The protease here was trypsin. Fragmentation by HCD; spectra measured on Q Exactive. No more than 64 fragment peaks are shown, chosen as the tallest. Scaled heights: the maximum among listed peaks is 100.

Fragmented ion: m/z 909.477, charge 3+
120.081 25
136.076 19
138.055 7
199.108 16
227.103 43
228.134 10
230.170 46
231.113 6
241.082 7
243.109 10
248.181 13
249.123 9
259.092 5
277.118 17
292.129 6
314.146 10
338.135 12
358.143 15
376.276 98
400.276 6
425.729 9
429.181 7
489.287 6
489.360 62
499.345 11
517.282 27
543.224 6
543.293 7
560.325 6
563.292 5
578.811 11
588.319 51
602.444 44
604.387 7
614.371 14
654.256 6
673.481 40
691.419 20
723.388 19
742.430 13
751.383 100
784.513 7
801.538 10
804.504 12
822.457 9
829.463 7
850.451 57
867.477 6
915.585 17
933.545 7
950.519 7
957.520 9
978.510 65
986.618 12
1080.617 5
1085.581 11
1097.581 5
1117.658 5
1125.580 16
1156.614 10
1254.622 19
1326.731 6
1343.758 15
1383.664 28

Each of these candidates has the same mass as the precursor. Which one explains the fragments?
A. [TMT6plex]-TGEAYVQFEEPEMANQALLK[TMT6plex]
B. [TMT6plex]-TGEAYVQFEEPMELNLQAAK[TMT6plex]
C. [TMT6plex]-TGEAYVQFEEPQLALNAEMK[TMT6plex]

Choose A, [TMT6plex]-TGEAYVQFEEPEMANQALLK[TMT6plex].

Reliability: 99%
Ion assignments: b5 (751.38), y1 (376.28), b7 (978.51), y2 (489.36), b6 (850.45), b4 (588.32), intact tag (230.17), y3 (602.44), int. EP (227.10), y4 (673.48), b10 (1383.66), b3 (517.28), Imm-F (120.08), a5 (723.39), b9 (1254.62), Imm-Y (136.08), y6 (915.59), int. FE (277.12), int. EP-CO (199.11), b8 (1125.58), int. PEM (358.14), y10 (1343.76), y7 (986.62), y5 (801.54), int. VQ (228.13), int. ANQ (314.15), int. NQ (243.11), a6 (822.46), int. FE-CO (249.12), int. PEMA (429.18), a7 (950.52), y5-NH3 (784.51), int. EE-H2O (241.08), a4 (560.33), int. PEMAN (543.22), a3 (489.29), y10-NH3 (1326.73), int. EE (259.09), y8 (1117.66), a8 (1097.58)